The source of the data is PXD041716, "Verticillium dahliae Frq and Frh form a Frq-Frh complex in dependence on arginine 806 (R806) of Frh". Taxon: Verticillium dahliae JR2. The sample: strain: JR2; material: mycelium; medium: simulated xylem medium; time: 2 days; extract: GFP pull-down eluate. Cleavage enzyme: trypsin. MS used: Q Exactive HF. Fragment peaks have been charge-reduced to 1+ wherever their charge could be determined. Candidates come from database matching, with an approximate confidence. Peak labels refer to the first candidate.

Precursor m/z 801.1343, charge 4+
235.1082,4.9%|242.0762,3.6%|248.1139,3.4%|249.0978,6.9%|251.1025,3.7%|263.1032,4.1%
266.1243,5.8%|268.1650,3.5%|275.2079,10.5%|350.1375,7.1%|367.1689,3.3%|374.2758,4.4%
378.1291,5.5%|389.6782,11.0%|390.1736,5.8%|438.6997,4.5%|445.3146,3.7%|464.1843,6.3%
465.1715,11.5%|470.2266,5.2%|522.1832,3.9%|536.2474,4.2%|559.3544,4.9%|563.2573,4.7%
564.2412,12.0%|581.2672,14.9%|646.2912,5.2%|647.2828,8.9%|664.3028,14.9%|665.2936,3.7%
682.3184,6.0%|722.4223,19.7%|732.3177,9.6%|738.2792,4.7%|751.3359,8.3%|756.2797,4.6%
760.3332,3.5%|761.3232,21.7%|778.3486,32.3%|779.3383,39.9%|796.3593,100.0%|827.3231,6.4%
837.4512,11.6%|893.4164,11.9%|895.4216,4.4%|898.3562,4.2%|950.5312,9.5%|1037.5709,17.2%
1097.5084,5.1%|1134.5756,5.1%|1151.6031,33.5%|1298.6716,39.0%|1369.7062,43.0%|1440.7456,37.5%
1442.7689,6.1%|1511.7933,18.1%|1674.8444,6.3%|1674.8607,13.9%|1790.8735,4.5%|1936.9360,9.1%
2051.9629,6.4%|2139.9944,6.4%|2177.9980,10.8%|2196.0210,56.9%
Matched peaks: 235.1082 (int(YA)) | 248.1139 (b2-H2O) | 249.0978 (b2-NH3) | 263.1032 (int(DF)) | 266.1243 (b2) | 268.1650 (int(PLG)) | 275.2079 (y2) | 367.1689 (b3) | 374.2758 (y3) | 378.1291 (int(DFD)) | 389.6782 (b7-H2O++) | 390.1736 (b7-NH3++) | 438.6997 (b8-NH3++) | 445.3146 (y4) | 464.1843 (b4-H2O) | 465.1715 (b4-NH3) | 470.2266 (int(PLGSD)) | 559.3544 (y5) | 563.2573 (b5-H2O) | 564.2412 (b5-NH3) | 581.2672 (b5) | 664.3028 (b6-H2O) | 665.2936 (b6-NH3) | 682.3184 (b6) | 722.4223 (y6) | 778.3486 (b7-H2O) | 779.3383 (b7-NH3) | 796.3593 (b7) | 837.4512 (y7) | 893.4164 (b8) | 950.5312 (y8) | 1037.5709 (y9) | 1134.5756 (y10-NH3) | 1151.6031 (y10) | 1298.6716 (y11) | 1369.7062 (y12) | 1440.7456 (y13) | 1511.7933 (y14) | 1674.8444 (y15) | 1936.9360 (y17) | 2051.9629 (y18) | 2177.9980 (y20-H2O) | 2196.0210 (y20)
Best hit: QHTDVTNPLGSDFDYAAAFNSLDYNAVKK
Reliability: 99%
Chemical formula: C142H209N37O48
Error: +0.9 ppm
Explained intensity: 83%
Bond coverage: 23 of 28
Protein match: Catalase-peroxidase (katG, A0A2J8CR15)
Residues: 38-66
Organism: Verticillium dahliae
Observed mass: 3200.508 Da
Order not fixed by the main ion series: Q1-H2, D4-V5, G10-S11, F13-D14